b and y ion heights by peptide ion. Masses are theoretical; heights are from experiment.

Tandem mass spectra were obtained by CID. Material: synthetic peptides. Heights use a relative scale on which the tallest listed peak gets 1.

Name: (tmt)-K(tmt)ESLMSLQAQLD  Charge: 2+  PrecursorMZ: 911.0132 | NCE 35
m=567.833;h=0.060 "b6^2+"
m=587.428;h=0.020 "b1"
m=624.375;h=0.070 "b7^2+"
m=687.367;h=0.020 "y6"
m=688.405;h=0.290 "b8^2+"
m=716.471;h=0.040 "b2"
m=723.923;h=0.230 "b9^2+"
m=774.399;h=0.050 "y7"
m=787.952;h=1.000 "b10^2+"
m=803.503;h=0.010 "b3"
m=844.495;h=0.480 "b11^2+"
m=916.587;h=0.020 "b4"
m=1047.627;h=0.080 "b5"
m=1134.659;h=0.040 "b6"
m=1247.743;h=0.070 "b7"
m=1375.802;h=0.060 "b8"
m=1446.839;h=0.050 "b9"

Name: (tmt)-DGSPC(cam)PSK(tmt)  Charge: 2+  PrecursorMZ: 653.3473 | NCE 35
m=345.197;h=0.360 "b1"
m=376.276;h=0.190 "y1"
m=402.219;h=0.140 "b2"
m=409.226;h=0.020 "y5^2+"
m=452.742;h=0.010 "y6^2+"
m=463.308;h=0.050 "y2"
m=481.252;h=0.020 "y7^2+"
m=489.251;h=0.610 "b3"
m=560.361;h=0.460 "y3"
m=586.303;h=0.020 "b4"
m=720.391;h=0.060 "y4"
m=746.334;h=0.230 "b5"
m=817.444;h=1.000 "y5"
m=904.476;h=0.070 "y6"
m=930.419;h=0.050 "b7"
m=961.497;h=0.410 "y7"

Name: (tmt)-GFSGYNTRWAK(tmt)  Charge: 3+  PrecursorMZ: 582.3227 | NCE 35
m=188.642;h=0.026 "y1^2+"
m=287.192;h=0.064 "b1"
m=376.276;h=0.513 "y1"
m=395.250;h=0.051 "y4^2+"
m=434.260;h=0.115 "b2"
m=445.774;h=0.141 "y5^2+"
m=447.313;h=0.654 "y2"
m=502.796;h=0.038 "y6^2+"
m=521.292;h=0.154 "b3"
m=556.788;h=0.461 "b8^2+"
m=584.327;h=0.013 "y7^2+"
m=612.838;h=0.103 "y8^2+"
m=633.392;h=1.000 "y3"
m=649.828;h=0.064 "b9^2+"
m=656.354;h=0.256 "y9^2+"
m=685.346;h=0.244 "b10^2+"
m=729.888;h=0.128 "y10^2+"
m=741.377;h=0.359 "b5"
m=789.493;h=0.026 "y4"
m=855.420;h=0.269 "b6"
m=890.541;h=0.038 "y5"
m=956.468;h=0.077 "b7"
m=1004.584;h=0.013 "y6"
m=1112.569;h=0.013 "b8"

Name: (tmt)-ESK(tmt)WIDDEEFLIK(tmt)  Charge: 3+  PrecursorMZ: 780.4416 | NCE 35
m=359.213;h=0.040 "b1"
m=375.260;h=0.010 "y4^2+"
m=376.276;h=0.190 "y1"
m=402.255;h=0.050 "b3^2+"
m=446.245;h=0.010 "b2"
m=489.360;h=0.210 "y2"
m=495.295;h=0.100 "b4^2+"
m=551.837;h=0.100 "b5^2+"
m=602.444;h=0.170 "y3"
m=609.350;h=0.800 "b6^2+"
m=666.864;h=1.000 "b7^2+"
m=731.385;h=0.250 "b8^2+"
m=749.512;h=0.200 "y4"
m=768.911;h=0.010 "y10^2+"
m=795.906;h=0.400 "b9^2+"
m=803.503;h=0.020 "b3"
m=869.440;h=0.510 "b10^2+"
m=878.555;h=0.090 "y5"
m=925.982;h=0.430 "b11^2+"
m=947.540;h=0.030 "y11^2+"
m=982.524;h=0.100 "b12^2+"
m=989.582;h=0.060 "b4"
m=991.056;h=0.080 "y12^2+"
m=1007.597;h=0.270 "y6"
m=1102.666;h=0.010 "b5"
m=1122.624;h=0.210 "y7"
m=1217.693;h=0.020 "b6"
m=1237.651;h=0.060 "y8"
m=1332.720;h=0.010 "b7"
m=1350.735;h=0.020 "y9"
m=1536.815;h=0.010 "y10"

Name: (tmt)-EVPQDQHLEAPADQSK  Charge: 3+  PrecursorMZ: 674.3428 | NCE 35
m=234.145;h=0.058 "y2"
m=323.164;h=0.023 "y6^2+"
m=358.682;h=0.047 "y7^2+"
m=359.213;h=0.058 "b1"
m=362.203;h=0.058 "y3"
m=423.204;h=0.035 "y8^2+"
m=458.281;h=0.546 "b2"
m=477.230;h=0.314 "y4"
m=479.746;h=0.047 "y9^2+"
m=532.272;h=0.442 "b7^2+"
m=548.267;h=0.174 "y5"
m=555.334;h=0.023 "b3"
m=588.814;h=0.302 "b8^2+"
m=612.304;h=0.186 "y11^2+"
m=645.320;h=0.291 "y6"
m=653.335;h=1.000 "b9^2+"
m=688.854;h=0.302 "b10^2+"
m=716.357;h=0.209 "y7"
m=733.847;h=0.023 "y13^2+"
m=737.380;h=0.070 "b11^2+"
m=772.899;h=0.047 "b12^2+"
m=782.374;h=0.047 "y14^2+"
m=798.419;h=0.477 "b5"
m=830.412;h=0.244 "b13^2+"
m=831.908;h=0.035 "y15^2+"
m=845.400;h=0.337 "y8"
m=894.442;h=0.058 "b14^2+"
m=926.478;h=0.186 "b6"
m=937.958;h=0.105 "b15^2+"
m=958.484;h=0.186 "y9"
m=1063.537;h=0.035 "b7"
m=1095.543;h=0.035 "y10"
m=1176.621;h=0.023 "b8"
m=1305.664;h=0.023 "b9"

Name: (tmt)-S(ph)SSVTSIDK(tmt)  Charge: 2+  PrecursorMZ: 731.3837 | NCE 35
m=376.276;h=0.930 "y1"
m=397.169;h=0.060 "b1"
m=484.201;h=0.010 "b2"
m=489.787;h=0.020 "y7^2+"
m=491.303;h=0.180 "y2"
m=571.233;h=0.030 "b3"
m=604.387;h=0.110 "y3"
m=670.301;h=0.060 "b4"
m=691.419;h=1.000 "y4"
m=771.349;h=0.030 "b5"
m=792.466;h=0.230 "y5"
m=858.381;h=0.020 "b6"
m=891.535;h=0.070 "y6"
m=971.465;h=0.050 "b7"
m=978.567;h=0.080 "y7"
m=1065.599;h=0.170 "y8"
m=1086.492;h=0.490 "b8"

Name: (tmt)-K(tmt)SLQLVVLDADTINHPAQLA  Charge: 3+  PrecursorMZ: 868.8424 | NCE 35
m=331.198;h=0.038 "y3"
m=337.734;h=0.019 "b2^2+"
m=394.276;h=0.038 "b3^2+"
m=402.235;h=0.019 "y4"
m=458.305;h=0.250 "b4^2+"
m=482.764;h=0.019 "y9^2+"
m=499.287;h=0.192 "y5"
m=514.847;h=0.538 "b5^2+"
m=564.381;h=0.865 "b6^2+"
m=575.796;h=0.038 "y11^2+"
m=587.428;h=0.173 "b1"
m=613.915;h=0.769 "b7^2+"
m=633.310;h=0.038 "y12^2+"
m=636.346;h=0.115 "y6"
m=670.458;h=0.462 "b8^2+"
m=674.460;h=0.077 "b2"
m=689.852;h=0.096 "y13^2+"
m=727.971;h=1.000 "b9^2+"
m=739.386;h=0.077 "y14^2+"
m=750.389;h=0.250 "y7"
m=763.490;h=0.404 "b10^2+"
m=787.544;h=0.135 "b3"
m=788.920;h=0.135 "y15^2+"
m=821.003;h=0.635 "b11^2+"
m=845.462;h=0.115 "y16^2+"
m=871.527;h=0.077 "b12^2+"
m=915.603;h=0.058 "b4"
m=928.069;h=0.173 "b13^2+"
m=964.521;h=0.192 "y9"
m=985.090;h=0.269 "b14^2+"
m=1009.549;h=0.058 "y19^2+"
m=1028.687;h=0.135 "b5"
m=1053.620;h=0.404 "b15^2+"
m=1079.548;h=0.154 "y10"
m=1102.146;h=0.019 "b16^2+"
m=1127.755;h=0.096 "b6"
m=1137.665;h=0.154 "b17^2+"
m=1150.585;h=0.192 "y11"
m=1201.694;h=0.231 "b18^2+"
m=1226.824;h=0.096 "b7"
m=1265.612;h=0.192 "y12"
m=1378.696;h=0.135 "y13"
m=1454.935;h=0.019 "b9"
m=1477.765;h=0.096 "y14"
m=1576.833;h=0.038 "y15"

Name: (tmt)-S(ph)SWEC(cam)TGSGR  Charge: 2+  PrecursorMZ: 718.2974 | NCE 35
m=376.194;h=0.060 "y4"
m=397.169;h=0.030 "b1"
m=477.242;h=0.020 "y5"
m=637.272;h=0.120 "y6"
m=670.280;h=1.000 "b3"
m=766.315;h=0.030 "y7"
m=799.323;h=0.040 "b4"
m=952.394;h=0.030 "y8"
m=959.353;h=0.020 "b5"
m=1039.426;h=0.060 "y9"
m=1060.401;h=0.020 "b6"
m=1261.476;h=0.020 "b9"

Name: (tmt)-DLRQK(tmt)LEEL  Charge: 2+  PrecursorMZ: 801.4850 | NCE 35
m=345.197;h=0.030 "b1"
m=550.353;h=0.020 "b5^2+"
m=572.848;h=0.070 "y7^2+"
m=606.895;h=0.030 "b6^2+"
m=614.382;h=0.010 "b3"
m=629.390;h=1.000 "y8^2+"
m=671.416;h=0.150 "b7^2+"
m=735.938;h=0.190 "b8^2+"
m=860.529;h=0.010 "y5"
m=988.588;h=0.020 "y6"
m=1257.773;h=0.030 "y8"